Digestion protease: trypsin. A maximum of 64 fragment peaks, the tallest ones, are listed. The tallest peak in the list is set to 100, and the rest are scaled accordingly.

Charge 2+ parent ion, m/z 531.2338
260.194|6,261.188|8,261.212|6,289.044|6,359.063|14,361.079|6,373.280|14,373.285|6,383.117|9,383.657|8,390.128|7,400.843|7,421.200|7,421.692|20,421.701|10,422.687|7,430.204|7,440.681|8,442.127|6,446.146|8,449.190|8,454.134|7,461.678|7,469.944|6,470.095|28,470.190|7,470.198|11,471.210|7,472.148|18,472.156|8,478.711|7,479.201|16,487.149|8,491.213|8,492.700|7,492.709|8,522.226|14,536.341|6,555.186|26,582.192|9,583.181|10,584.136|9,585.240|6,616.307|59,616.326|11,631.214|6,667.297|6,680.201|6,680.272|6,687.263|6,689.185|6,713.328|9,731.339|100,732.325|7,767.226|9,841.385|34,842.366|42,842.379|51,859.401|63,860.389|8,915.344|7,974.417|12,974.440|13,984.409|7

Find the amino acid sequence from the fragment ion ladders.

The 2+ precursor ion, m/z 531.2338, has neutral mass 1060.453 Da.

Beginning at water plus a proton (19.018), read the y ions from the C-terminus:
y2 260.194: +241.176 = a gap that may be K + L/I (this step gives no order)
y3 373.280: +113.086 = L/I
y4 616.307: +243.027 = Y(+79.97)
y5 731.339: +115.032 = D
y6 859.401: +128.062 = Q
y7 974.417: +115.016 = D
Delta (MH+ - last y): 87.04 = S

b ions, from the N-terminus, starting at a proton (1.007):
b? 446.146: +445.139 = an unread stretch
b? 689.185: +243.039 = Y(+79.97)
b? 915.344: +226.159 = perhaps L/I + L/I
Difference between MH+ less water and the last b ion: 128.11 = K

Joining the ladders at b 915.344 and y 260.194: 113.07 = L/I

Assigned peptide SDQDY(+79.97)ILK, theoretical mass 1060.448 Da. Telling L from I takes more than these masses.

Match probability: 0.99
Assignments: 731.339 y5; 859.401 y6; 616.307 y4; 842.366 y6-NH3; 841.385 y6-H2O; 421.692 y6-NH3^2; 472.148 int(DY(+79.97)I); 479.201 y7-NH3^2; 522.226 parent-H2O^2; 373.280 y3; 359.063 int(DY(+79.97)); 974.417 y7; 713.328 y5-H2O; 446.146 b4; 430.204 y6^2; 421.200 y6-H2O^2; 478.711 y7-H2O^2; 915.344 b7; 260.194 y2; 689.185 b5